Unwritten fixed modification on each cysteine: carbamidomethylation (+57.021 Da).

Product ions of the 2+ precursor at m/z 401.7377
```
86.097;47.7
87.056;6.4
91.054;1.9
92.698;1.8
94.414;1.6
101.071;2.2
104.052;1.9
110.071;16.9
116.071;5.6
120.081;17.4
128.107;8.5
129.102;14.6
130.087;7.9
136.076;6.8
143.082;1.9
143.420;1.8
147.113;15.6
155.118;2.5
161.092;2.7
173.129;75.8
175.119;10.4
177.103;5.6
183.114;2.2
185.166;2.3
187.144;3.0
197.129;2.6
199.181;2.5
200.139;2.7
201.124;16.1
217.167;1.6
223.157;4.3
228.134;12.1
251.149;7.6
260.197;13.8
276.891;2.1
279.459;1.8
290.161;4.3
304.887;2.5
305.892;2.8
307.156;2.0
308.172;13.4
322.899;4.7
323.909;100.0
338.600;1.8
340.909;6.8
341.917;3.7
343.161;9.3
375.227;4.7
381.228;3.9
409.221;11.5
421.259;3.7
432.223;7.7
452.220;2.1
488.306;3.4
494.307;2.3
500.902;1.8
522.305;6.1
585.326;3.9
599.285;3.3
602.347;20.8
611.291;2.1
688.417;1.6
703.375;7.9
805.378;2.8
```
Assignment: SLNLDIK
Estimated probability: 0.50
Could also be: SINIDIK (0.50)
These differ only by I and L, which have the same mass.
Ions assigned (best match): 173.129: a2; 86.097: imm L/I; 602.347: y5; 201.124: b2; 147.113: y1; 129.102: y1-H2O; 260.197: y2; 343.161: internal-NLD; 130.087: y1-NH3; 87.056: imm N; 375.227: y3; 585.326: y5-NH3; 488.306: y4; 183.114: b2-H2O

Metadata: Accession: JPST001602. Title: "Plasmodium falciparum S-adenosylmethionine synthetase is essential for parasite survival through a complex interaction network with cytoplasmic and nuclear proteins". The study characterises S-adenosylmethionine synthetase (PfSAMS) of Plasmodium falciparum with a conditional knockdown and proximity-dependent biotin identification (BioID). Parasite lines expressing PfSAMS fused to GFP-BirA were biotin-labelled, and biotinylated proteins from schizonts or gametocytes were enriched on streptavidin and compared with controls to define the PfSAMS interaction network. Recorded for this sample: organism: Plasmodium falciparum; strain: NF54; extract: streptavidin pull-down of biotinylated proteins; method: nanoLC-MS/MS Orbitrap Exploris 480 DDA positive mode. Digestion of the proteins employed trypsin. Tandem mass spectra were obtained by HCD.